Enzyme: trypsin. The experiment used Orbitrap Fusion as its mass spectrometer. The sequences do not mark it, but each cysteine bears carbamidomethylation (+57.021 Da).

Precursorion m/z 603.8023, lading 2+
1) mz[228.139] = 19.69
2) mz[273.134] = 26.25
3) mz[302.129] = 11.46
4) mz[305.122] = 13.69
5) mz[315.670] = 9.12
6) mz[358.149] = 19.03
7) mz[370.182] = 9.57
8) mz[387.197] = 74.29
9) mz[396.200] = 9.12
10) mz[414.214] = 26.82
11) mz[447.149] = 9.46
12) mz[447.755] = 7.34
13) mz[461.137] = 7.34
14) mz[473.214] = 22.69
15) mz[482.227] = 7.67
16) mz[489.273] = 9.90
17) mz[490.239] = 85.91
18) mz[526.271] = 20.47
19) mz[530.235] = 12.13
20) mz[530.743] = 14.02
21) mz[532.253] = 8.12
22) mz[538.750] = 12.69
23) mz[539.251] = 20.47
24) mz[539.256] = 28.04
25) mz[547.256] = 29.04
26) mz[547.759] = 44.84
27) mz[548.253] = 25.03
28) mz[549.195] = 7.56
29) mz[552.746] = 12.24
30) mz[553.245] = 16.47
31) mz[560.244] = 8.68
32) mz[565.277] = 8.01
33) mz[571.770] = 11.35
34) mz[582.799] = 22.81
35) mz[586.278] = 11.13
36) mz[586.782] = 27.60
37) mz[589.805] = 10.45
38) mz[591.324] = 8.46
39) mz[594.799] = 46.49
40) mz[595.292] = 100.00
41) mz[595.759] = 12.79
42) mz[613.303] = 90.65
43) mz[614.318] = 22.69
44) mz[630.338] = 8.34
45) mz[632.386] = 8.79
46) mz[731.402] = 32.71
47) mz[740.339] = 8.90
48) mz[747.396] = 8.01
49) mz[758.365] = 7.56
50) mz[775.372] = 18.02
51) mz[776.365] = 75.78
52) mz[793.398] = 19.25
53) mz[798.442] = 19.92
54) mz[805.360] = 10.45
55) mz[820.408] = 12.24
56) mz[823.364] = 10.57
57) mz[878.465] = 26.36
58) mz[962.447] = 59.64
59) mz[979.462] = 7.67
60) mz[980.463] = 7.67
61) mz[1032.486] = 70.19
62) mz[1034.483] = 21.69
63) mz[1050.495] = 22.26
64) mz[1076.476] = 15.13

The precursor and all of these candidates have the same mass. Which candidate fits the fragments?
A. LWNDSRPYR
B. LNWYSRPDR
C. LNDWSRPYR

The answer is B.

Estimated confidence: 99%
Peaks accounted for: 315.67 is y5^2; 387.20 is y3; 396.20 is b3-H2O; 414.21 is b3; 490.24 is y7^2; 526.27 is y4-NH3; 538.75 is y8-NH3^2; 547.26 is y8^2; 560.24 is b4-NH3; 594.80 is prec-H2O^2; 595.29 is prec-NH3^2; 613.30 is y5-NH3; 630.34 is y5; 775.37 is y6-H2O; 776.37 is y6-NH3; 793.40 is y6; 820.41 is b6; 962.45 is y7-NH3; 979.46 is y7; 980.46 is y7 isotope; 1032.49 is b8; 1076.48 is y8-NH3